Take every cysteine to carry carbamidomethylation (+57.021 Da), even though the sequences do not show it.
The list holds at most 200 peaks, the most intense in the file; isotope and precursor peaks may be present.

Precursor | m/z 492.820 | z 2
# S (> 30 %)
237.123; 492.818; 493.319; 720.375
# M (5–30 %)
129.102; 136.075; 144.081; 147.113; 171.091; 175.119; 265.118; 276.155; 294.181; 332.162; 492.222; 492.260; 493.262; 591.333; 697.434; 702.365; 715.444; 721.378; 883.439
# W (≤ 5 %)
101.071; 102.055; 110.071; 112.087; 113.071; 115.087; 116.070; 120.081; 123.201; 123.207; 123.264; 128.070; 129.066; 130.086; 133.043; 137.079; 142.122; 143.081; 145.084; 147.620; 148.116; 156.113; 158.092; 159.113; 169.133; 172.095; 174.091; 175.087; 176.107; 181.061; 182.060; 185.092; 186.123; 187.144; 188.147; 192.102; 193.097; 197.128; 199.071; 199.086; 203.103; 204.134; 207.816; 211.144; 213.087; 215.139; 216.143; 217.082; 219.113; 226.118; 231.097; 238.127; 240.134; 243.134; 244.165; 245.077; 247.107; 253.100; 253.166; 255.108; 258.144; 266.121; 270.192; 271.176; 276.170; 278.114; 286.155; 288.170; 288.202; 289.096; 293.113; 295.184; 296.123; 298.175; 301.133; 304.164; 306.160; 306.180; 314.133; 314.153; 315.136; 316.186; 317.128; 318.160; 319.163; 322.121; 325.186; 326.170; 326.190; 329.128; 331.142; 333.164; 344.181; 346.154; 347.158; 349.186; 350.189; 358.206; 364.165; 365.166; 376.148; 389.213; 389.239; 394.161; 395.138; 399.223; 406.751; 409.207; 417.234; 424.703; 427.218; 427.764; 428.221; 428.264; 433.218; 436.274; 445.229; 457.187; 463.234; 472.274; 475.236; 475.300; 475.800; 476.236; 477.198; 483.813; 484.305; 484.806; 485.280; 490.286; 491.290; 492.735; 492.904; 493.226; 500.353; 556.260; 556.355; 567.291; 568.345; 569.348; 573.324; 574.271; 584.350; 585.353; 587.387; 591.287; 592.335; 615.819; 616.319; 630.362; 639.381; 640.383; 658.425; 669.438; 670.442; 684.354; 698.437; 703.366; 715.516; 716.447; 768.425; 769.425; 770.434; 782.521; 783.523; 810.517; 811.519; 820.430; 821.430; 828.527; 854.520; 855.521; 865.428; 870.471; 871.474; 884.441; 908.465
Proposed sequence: LRGASVIIR
Assignment confidence: 90%
Not ruled out: none
Mods: none
Explained intensity: 27%
Bond coverage: 8 of 8
Residues whose order the peaks leave open: none
Ions assigned: 112.09 [imm R-NH3] | 158.09 [y1-NH3] | 175.12 [y1] | 253.17 [b2-NH3] | 270.19 [b2] | 271.18 [y2-NH3] | 288.20 [y2] | 427.76 [y8-NH3++] | 428.26 [y8-NH3++ iso1] | 436.27 [y8++] | 483.81 [p-H2O++] | 484.31 [p-NH3++] | 484.81 [p-NH3++ iso1] | 485.28 [b5] | 492.82 [p++] | 500.35 [y4] | 556.36 [a6] | 584.35 [b6] | 585.35 [b6 iso1] | 587.39 [y5] | 658.43 [y6] | 669.44 [a7] | 670.44 [a7 iso1] | 697.43 [b7] | 698.44 [b7 iso1] | 715.44 [y7] | 716.45 [y7 iso1] | 782.52 [a8] | 783.52 [a8 iso1] | 810.52 [b8] | 811.52 [b8 iso1] | 854.52 [y8-NH3] | 855.52 [y8-NH3 iso1]
Probable second peptide in the scan: TYETTLEK (2+, m/z 492.75): 147.11 [y1] | 265.12 [b2] | 276.16 [y2] | 389.24 [y3] | 394.16 [b3] | 490.29 [y4] | 591.33 [y5] | 720.38 [y6] | 883.44 [y7]

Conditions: Species sampled: Homo sapiens. Sample details: material: right atrium biopsy; clinical group: mitral valve regurgitation; fraction: 1. Peptides were produced with trypsin as the protease. Acquisition details: instrument Q Exactive, fragmentation HCD.